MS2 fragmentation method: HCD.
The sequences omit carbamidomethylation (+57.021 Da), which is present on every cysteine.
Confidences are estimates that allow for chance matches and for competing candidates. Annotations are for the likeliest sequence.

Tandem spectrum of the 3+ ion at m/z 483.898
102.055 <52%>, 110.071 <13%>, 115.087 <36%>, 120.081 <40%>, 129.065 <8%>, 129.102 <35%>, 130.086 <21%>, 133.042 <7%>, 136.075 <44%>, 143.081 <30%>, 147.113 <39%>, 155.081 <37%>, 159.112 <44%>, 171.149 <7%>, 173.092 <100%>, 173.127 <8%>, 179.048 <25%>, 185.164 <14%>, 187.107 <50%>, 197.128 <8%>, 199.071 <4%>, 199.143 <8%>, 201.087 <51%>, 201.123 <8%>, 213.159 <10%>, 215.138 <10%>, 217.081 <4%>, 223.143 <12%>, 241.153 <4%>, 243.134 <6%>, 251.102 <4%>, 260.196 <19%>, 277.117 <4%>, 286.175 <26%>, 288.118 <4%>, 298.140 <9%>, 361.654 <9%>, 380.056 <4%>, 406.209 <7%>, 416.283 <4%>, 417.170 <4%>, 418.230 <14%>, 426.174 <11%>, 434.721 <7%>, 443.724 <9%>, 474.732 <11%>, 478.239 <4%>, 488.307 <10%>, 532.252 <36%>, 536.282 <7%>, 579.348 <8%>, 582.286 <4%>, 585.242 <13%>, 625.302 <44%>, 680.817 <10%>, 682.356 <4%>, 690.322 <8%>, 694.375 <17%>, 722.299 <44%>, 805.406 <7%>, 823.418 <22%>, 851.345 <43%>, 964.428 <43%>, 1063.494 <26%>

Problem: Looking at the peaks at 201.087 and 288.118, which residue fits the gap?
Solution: The gap is 87.031, which matches serine (S), residue mass 87.032.

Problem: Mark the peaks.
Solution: 179.05 = y1 +C, 585.24 = y4 +RSY, 722.30 = y5 +H, 361.65 = y5++, 851.35 = y6 +E, 426.17 = y6++, 964.43 = y7 +L, 1063.49 = y8 +V, 532.25 = y8++, 625.30 = y10++ +SV, 201.09 = b2 +AE, 288.12 = b3 +S, 417.17 = y6-H2O++, 680.82 = y11-H2O++, 173.09 = a2, 159.11 = SV-CO internal, 171.15 = VV-CO internal, 185.16 = VL-CO internal, 187.11 = SV internal, 199.07 = ES-H2O internal, 199.14 = VV internal, 213.16 = VL internal, 215.14 = LE-CO internal, 217.08 = ES internal, 243.13 = LE internal, 251.10 = SY internal, 286.18 = SVV internal, 102.06 = immonium E, 110.07 = immonium H, 133.04 = immonium C(cam), 136.08 = immonium Y

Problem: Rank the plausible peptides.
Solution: AESVVLEHRSYC
How sure: near certain

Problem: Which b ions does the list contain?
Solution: b2 and b3.

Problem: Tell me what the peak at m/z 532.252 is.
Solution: m/z 532.252 is y8++: the last 8 residues (VLEHRSYC), charge 2+.

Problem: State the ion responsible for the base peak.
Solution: m/z 173.092, ion a2, the first 2 residues (AE), charge 1+, minus CO.

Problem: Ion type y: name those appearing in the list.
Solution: y1, y4, y5, y6, y7, y8 and y10.